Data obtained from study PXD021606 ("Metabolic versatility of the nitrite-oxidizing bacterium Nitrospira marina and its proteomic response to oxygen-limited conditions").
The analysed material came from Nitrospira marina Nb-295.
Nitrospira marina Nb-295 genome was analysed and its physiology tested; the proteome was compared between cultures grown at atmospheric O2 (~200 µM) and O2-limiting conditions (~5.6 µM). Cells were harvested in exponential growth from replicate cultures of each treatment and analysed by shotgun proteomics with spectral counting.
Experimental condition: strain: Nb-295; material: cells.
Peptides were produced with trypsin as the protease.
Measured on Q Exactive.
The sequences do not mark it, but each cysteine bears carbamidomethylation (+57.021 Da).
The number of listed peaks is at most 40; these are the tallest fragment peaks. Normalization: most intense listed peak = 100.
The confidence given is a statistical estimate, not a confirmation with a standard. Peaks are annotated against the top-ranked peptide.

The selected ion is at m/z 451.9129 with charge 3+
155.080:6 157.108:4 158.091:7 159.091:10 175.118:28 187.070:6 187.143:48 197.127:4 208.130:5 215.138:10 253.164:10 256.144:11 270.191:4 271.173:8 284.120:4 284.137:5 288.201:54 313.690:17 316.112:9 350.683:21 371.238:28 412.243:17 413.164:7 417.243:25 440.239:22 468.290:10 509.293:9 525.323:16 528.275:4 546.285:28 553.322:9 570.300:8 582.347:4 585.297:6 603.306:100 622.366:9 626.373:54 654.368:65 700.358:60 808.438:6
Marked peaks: none made
Best hit: unknown
Neutral mass: 1352.717 Da